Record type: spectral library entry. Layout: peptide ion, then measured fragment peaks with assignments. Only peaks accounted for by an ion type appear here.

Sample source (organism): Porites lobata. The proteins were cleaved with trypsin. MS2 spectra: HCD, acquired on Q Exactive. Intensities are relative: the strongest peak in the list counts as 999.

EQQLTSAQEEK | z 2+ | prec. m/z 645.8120
{101.07, 391} immonium Q
{102.06, 178} a1
{129.10, 179} y1-H2O
{130.09, 92} y1-NH3
{147.11, 250} y1
{200.10, 95} int. AQ
{214.15, 64} int. QL-CO
{215.14, 79} int. LT
{240.10, 878} b2-H2O
{241.08, 150} b2-NH3
{242.15, 97} int. QL
{257.12, 143} int. QQ
{258.11, 305} b2
{258.14, 165} y2-H2O
{276.16, 221} y2
{368.16, 999} b3-H2O
{386.17, 130} b3
{387.19, 137} y3-H2O
{405.20, 96} y3
{481.24, 97} b4-H2O
{499.25, 57} b4
{508.26, 189} y9-H2O^2+
{516.23, 62} y4-NH3
{533.26, 107} y4
{572.29, 60} y10-H2O^2+
{582.29, 93} b5-H2O
{604.29, 186} y5
{691.33, 553} y6
{792.37, 948} y7
{905.46, 405} y8
{1016.49, 189} y9-NH3
{1033.51, 192} y9
Estimated confidence: high, 99%

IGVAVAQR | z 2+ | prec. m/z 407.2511
{72.08, 556} immonium V
{84.05, 16} immonium Q-NH3
{86.10, 999} immonium L/I
{101.07, 36} immonium Q
{129.10, 120} int. GV-CO
{143.12, 91} a2
{157.10, 26} int. GV
{171.11, 222} b2
{175.12, 96} y1
{200.10, 14} int. AQ
{228.13, 29} int. GVA
{270.18, 66} b3
{286.15, 14} y2-NH3
{303.18, 26} y2
{313.22, 13} a4
{341.22, 35} b4
{357.19, 30} y3-NH3
{374.21, 137} y3
{473.28, 178} y4
{544.32, 308} y5
{643.39, 50} y6
{700.41, 136} y7
Estimated confidence: high, 99%

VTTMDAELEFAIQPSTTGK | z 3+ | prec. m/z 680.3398
{147.11, 220} y1
{157.13, 186} int. AI-CO
{173.13, 183} a2
{183.11, 74} b2-H2O
{185.09, 72} int. PS
{185.13, 212} int. AI
{186.12, 85} y2-H2O
{187.07, 80} int. DA
{187.11, 82} y2-NH3
{201.12, 214} b2
{204.13, 108} y2
{215.14, 201} int. EL-CO
{242.15, 167} int. IQ
{243.13, 147} int. EL
{284.16, 79} b3-H2O
{305.18, 102} y3
{350.68, 79} y7-H2O^2+
{572.30, 88} y6-H2O
{590.31, 999} y6
{700.36, 143} y7-H2O
{701.35, 377} y7-NH3
{718.37, 135} y7
{748.32, 68} b7
{831.46, 180} y8
{902.50, 132} y9
{990.44, 116} b9
{1049.57, 146} y10
Estimated confidence: high, 99%

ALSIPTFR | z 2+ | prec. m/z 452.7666
{70.07, 36} immonium P
{86.10, 803} immonium L/I
{157.13, 999} a2
{173.13, 195} int. LS-CO
{175.12, 84} y1
{183.11, 11} int. LS-H2O
{185.13, 432} b2
{201.12, 42} int. LS
{254.15, 396} b3-H2O
{260.65, 214} y4^2+
{272.16, 250} b3
{305.16, 31} y2-NH3
{367.23, 56} b4-H2O
{423.23, 14} y3
{502.28, 39} y4-H2O
{503.26, 103} y4-NH3
{520.29, 962} y4
{633.37, 67} y5
{720.40, 484} y6
Estimated confidence: high, 99%

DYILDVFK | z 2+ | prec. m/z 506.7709
{72.08, 137} immonium V
{84.08, 73} immonium K-NH3
{86.10, 768} immonium L/I
{88.04, 34} a1
{120.08, 185} immonium F
{129.10, 205} y1-H2O
{130.09, 64} y1-NH3
{136.08, 211} immonium Y
{147.11, 133} y1
{187.11, 16} int. DV-CO
{199.18, 41} int. IL-CO
{201.12, 63} int. LD-CO
{215.10, 18} int. DV
{227.18, 31} int. IL
{229.12, 30} int. LD
{251.10, 999} a2
{261.09, 29} b2-H2O
{276.17, 30} y2-H2O
{279.10, 251} b2
{294.18, 183} y2
{328.19, 60} int. LDV
{342.20, 88} int. ILD
{362.17, 17} int. DVF
{392.18, 23} b3
{393.25, 85} y3
{441.27, 23} int. ILDV
{475.26, 19} int. LDVF
{621.36, 236} y5
{734.44, 220} y6
Estimated confidence: fairly high, 95%

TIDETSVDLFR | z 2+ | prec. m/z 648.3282
{120.08, 21} immonium F
{175.12, 45} y1
{187.14, 999} a2
{201.12, 11} int. ID-CO
{215.14, 173} b2
{217.08, 22} int. DE-CO
{229.12, 20} int. ID
{245.08, 55} int. DE
{322.19, 21} y2
{328.11, 14} int. DET-H2O
{330.17, 66} b3
{346.12, 22} int. DET
{435.27, 80} y3
{459.21, 14} b4
{550.30, 34} y4
{736.40, 106} y6
{837.45, 142} y7
{948.48, 18} y8-H2O
{966.49, 89} y8
{1063.50, 26} y9-H2O
{1081.52, 407} y9
Estimated confidence: high, 99%